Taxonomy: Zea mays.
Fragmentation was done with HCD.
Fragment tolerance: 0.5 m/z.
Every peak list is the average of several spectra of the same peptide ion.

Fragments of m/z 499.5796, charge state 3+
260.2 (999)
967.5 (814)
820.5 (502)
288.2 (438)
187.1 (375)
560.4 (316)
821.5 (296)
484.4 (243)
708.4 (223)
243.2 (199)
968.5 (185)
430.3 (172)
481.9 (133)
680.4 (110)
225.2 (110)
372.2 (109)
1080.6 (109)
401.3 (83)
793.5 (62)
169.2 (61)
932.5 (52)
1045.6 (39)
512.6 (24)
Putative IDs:
- TWEIFMEHYLK - almost certain
Mods: none
Molecular formula: C72H101N15O18S
Calculated monoisotopic mass: 1495.7170 Da
Matched intensity: 73%
Bond coverage: 5 of 10
Residues whose order the peaks leave open: T1-W2, M6-E7, H8-K11
Peak identities: 260.2 [y2 or a2], 967.5 [y7], 820.5 [y6], 288.2 [b2], 560.4 [y4], 821.5 [y6+i], 484.4 [y7²⁺], 243.2 [y2-NH3], 968.5 [y7+i], 1080.6 [y8]